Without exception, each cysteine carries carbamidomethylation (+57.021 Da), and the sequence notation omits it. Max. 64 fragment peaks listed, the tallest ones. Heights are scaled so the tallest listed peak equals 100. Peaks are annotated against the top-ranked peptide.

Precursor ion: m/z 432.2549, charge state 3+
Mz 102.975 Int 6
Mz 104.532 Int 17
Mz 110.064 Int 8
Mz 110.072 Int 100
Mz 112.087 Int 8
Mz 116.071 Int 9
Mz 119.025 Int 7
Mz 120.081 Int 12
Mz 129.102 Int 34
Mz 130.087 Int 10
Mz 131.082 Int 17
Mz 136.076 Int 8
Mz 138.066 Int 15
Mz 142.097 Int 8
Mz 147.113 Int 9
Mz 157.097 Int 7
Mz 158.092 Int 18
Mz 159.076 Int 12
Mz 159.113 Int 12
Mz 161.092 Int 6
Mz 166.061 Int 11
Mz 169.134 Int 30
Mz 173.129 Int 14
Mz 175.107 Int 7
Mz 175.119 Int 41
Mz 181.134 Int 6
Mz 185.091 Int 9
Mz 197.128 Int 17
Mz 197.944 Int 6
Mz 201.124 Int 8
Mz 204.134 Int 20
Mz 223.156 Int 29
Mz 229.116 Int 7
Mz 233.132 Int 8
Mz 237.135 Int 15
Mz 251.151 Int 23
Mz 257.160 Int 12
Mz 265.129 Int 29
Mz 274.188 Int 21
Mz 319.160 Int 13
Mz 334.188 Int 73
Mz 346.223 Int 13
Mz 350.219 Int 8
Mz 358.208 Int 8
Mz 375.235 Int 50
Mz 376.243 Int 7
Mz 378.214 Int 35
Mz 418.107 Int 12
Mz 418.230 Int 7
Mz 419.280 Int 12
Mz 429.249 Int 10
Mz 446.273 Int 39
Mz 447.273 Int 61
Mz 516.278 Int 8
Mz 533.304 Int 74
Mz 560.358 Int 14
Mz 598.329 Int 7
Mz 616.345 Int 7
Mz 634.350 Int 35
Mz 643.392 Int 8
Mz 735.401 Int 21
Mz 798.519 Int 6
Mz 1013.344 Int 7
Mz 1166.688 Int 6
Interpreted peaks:
  110.072 imm(H)
  112.087 imm(R-NH3)
  131.082 internal SA-CO
  158.092 y1-NH3
  159.076 internal SA
  169.134 a2
  173.129 internal TV-CO
  175.119 y1
  197.128 b2
  201.124 internal TV
  223.156 internal HI-CO
  237.135 internal VH
  251.151 internal HI
  257.160 y2-NH3
  274.188 y2
  334.188 b3
  350.219 internal VHI
  358.208 y3-NH3
  375.235 y3
  419.280 a4
  429.249 y4-NH3
  446.273 y4
  447.273 b4
  516.278 y5-NH3
  533.304 y5
  560.358 b5
  616.345 y6-H2O
  634.350 y6
  643.392 b6-H2O
  735.401 y7
Sequence: PVHILTTSATVR (0.99)
Modified residues: none
Formula: C57H99N17O17
Cleavages seen: 10 of 11
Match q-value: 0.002
Taxon: Bordetella bronchiseptica
Order not fixed by the main ion series: P1-V2

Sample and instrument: The analysed material came from Bordetella bronchiseptica. Sample conditions: material: cells; medium: Stainer-Scholte medium. The proteins were cleaved with trypsin. What were the spectra measured on? Q Exactive.